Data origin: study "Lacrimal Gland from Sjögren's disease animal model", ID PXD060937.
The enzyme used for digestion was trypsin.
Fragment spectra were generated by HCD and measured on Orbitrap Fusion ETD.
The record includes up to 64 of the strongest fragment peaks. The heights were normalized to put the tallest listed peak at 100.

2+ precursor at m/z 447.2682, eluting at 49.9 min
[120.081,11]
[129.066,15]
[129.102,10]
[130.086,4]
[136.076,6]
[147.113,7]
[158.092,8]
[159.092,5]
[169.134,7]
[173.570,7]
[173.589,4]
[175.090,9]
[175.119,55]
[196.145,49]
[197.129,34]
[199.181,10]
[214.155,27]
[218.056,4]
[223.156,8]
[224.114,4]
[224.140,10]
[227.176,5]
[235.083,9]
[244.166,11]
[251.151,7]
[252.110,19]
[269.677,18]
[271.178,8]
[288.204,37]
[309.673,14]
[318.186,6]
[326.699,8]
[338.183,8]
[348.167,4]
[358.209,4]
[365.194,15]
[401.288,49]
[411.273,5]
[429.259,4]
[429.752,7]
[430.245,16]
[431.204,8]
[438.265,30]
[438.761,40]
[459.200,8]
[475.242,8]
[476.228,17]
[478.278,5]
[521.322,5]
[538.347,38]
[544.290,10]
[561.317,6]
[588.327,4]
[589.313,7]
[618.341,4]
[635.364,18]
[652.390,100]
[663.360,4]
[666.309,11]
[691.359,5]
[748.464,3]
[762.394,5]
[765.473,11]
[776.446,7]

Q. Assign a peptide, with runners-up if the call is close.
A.
- QINHILR	99%

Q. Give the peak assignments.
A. 175.119 is y1; 288.204 is y2; 401.288 is y3; 538.347 is y4; 269.677 is y4(2+); 652.390 is y5; 326.699 is y5(2+); 765.473 is y6; 158.092 is y1-17; 271.178 is y2-17; 521.322 is y4-17; 635.364 is y5-17; 318.186 is y5-17(2+); 224.140 is b2-18; 338.183 is b3-18; 475.242 is b4-18; 476.228 is b4-17; 588.327 is b5-18; 589.313 is b5-17; 214.155 is a2; 438.265 is precursor-18(2+); 438.761 is precursor-17(2+); 199.181 is internal IL-28; 223.156 is internal HI-28; 224.114 is internal NH-28; 227.176 is internal IL; 251.151 is internal HI; 252.110 is internal NH; 365.194 is internal INH; 478.278 is internal INHI